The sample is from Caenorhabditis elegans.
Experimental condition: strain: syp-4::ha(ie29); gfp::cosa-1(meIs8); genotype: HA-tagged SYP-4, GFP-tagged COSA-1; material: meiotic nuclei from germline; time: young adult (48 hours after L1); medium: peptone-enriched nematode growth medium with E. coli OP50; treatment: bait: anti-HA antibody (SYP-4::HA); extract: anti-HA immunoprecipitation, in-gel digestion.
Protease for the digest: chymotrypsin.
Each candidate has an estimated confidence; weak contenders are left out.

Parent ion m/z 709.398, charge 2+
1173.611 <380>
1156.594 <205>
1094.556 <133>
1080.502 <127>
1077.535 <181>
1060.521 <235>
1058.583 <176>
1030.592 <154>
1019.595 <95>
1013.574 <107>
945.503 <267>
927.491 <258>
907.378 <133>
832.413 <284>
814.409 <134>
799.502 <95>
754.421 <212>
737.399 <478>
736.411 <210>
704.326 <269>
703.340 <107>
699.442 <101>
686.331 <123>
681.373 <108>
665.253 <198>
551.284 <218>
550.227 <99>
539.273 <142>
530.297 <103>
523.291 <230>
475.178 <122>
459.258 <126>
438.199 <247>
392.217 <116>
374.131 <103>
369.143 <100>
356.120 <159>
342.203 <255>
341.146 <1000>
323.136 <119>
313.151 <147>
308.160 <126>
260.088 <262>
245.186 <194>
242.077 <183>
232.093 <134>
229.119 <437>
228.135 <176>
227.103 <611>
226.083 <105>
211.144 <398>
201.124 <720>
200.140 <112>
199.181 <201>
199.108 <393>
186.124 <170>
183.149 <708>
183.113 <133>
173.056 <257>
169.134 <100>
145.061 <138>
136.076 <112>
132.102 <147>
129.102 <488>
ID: DGSNTKTKLIDLL
Certainty: very strong, 99%
Modified residues: none; Share of listed intensity explained: 28%; Cleavages seen: 10 of 12; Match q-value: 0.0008; Protein: Small ribosomal subunit protein mS35 mitochondrial conserved domain-containing protein (mrps-35, Q9NEI6); Neutral mass: 1416.781 Da; Residues the ladder does not order: D1-G2, K6-T7
Annotation:
| m/z | ion |
|---|---|
| 132.102 | y1 |
| 245.186 | y2 |
| 173.056 | b2 |
| 260.088 | b3 |
| 374.131 | b4 |
| 475.178 | b5 |
| 704.326 | b7 |
| 832.413 | b8 |
| 945.503 | b9 |
| 1058.583 | b10 |
| 1173.611 | b11 |
| 342.203 | y3-H2O |
| 242.077 | b3-H2O |
| 356.120 | b4-H2O |
| 814.409 | b8-H2O |
| 927.491 | b9-H2O |
| 1156.594 | b11-NH3 |
| 145.061 | a2 |
| 232.093 | a3 |
| 1030.592 | a10 |